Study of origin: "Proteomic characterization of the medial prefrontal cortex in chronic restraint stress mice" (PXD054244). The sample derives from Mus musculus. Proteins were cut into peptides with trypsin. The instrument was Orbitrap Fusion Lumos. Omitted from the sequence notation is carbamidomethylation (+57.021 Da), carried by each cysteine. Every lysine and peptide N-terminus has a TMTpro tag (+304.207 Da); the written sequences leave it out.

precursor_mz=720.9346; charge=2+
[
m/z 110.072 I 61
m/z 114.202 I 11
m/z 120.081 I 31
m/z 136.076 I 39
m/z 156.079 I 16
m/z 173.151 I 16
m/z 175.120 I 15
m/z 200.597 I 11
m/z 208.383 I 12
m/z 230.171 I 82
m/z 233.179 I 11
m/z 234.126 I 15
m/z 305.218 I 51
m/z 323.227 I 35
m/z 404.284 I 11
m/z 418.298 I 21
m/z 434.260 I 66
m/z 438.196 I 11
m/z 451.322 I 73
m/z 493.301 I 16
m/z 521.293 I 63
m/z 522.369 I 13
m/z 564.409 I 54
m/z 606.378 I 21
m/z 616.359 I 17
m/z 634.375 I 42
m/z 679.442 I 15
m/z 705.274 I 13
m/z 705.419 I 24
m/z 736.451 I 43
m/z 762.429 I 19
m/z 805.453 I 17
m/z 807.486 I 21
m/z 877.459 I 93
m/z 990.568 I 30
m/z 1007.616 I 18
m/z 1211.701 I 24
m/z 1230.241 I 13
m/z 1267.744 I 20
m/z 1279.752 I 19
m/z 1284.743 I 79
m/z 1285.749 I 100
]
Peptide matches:
- ESLAGDLK - secure, 99%
Mods: only the fixed ones; Formula: C51[13C]14H111N11[15N]4O20; Calculated mass: 1439.8481 Da; Matched intensity: 49%; Cleavages seen: 7 of 7; From protein: WD repeat, SAM and U-box domain-containing protein 1 (Wdsub1, Q9D0I6); Position in protein: 367-374; Protein's organism: Mus musculus; Measured neutral mass: 1439.855 Da; Stretches of unproven order: none
Fragment annotation:
[
m/z 110.072 I 61 [unassigned]
m/z 114.202 I 11 [unassigned]
m/z 120.081 I 31 [unassigned]
m/z 136.076 I 39 [unassigned]
m/z 156.079 I 16 [unassigned]
m/z 173.151 I 16 [unassigned]
m/z 175.120 I 15 [unassigned]
m/z 200.597 I 11 [unassigned]
m/z 208.383 I 12 [unassigned]
m/z 230.171 I 82 [unassigned]
m/z 233.179 I 11 [unassigned]
m/z 234.126 I 15 [unassigned]
m/z 305.218 I 51 [tag ion]
m/z 323.227 I 35 [unassigned]
m/z 404.284 I 11 [unassigned]
m/z 418.298 I 21 [unassigned]
m/z 434.260 I 66 [b1]
m/z 438.196 I 11 [unassigned]
m/z 451.322 I 73 [y1]
m/z 493.301 I 16 [a2]
m/z 521.293 I 63 [b2]
m/z 522.369 I 13 [unassigned]
m/z 564.409 I 54 [y2]
m/z 606.378 I 21 [a3]
m/z 616.359 I 17 [b3-H2O]
m/z 634.375 I 42 [b3]
m/z 679.442 I 15 [y3]
m/z 705.274 I 13 [unassigned]
m/z 705.419 I 24 [b4]
m/z 736.451 I 43 [y4]
m/z 762.429 I 19 [b5]
m/z 805.453 I 17 [unassigned]
m/z 807.486 I 21 [y5]
m/z 877.459 I 93 [b6]
m/z 990.568 I 30 [y7-NH3]
m/z 1007.616 I 18 [y7]
m/z 1211.701 I 24 [unassigned]
m/z 1230.241 I 13 [unassigned]
m/z 1267.744 I 20 [unassigned]
m/z 1279.752 I 19 [unassigned]
m/z 1284.743 I 79 [unassigned]
m/z 1285.749 I 100 [unassigned]
]